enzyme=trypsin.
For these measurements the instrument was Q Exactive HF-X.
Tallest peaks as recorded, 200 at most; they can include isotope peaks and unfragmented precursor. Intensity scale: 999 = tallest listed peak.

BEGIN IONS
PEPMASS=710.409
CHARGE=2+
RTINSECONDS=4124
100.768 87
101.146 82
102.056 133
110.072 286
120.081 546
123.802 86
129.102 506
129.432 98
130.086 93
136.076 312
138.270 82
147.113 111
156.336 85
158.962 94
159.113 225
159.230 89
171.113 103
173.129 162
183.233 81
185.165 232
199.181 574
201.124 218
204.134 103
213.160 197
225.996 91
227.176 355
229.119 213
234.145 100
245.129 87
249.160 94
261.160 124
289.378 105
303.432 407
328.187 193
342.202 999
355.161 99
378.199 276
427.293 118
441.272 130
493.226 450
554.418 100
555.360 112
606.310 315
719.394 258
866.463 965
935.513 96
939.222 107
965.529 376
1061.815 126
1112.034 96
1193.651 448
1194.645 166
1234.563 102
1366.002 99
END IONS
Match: LLDLVFLLDGSSK
Chance of being right: 0.99
PTMs: none; Monoisotopic mass: 1418.8021 Da; Intensity explained: 67%; Cleavages seen: 10 of 12; Neutral mass: 1418.803 Da; Stretches of unproven order: G10-S11
Explained peaks: imm F at 120.081; y1-H2O at 129.102; y1-NH3 at 130.086; y1 at 147.113; LV-CO internal at 185.165; a2 at 199.181; LD-CO internal at 201.124; LV internal at 213.160; b2 at 227.176; LD internal at 229.119; y2 at 234.145; FL internal at 261.160; DLV internal at 328.187; b3 at 342.202; y4 at 378.199; LDLV internal at 441.272; y5 at 493.226; y6 at 606.310; y7 at 719.394; y8 at 866.463; y9 at 965.529; y11 at 1193.651; y11 isotope at 1194.645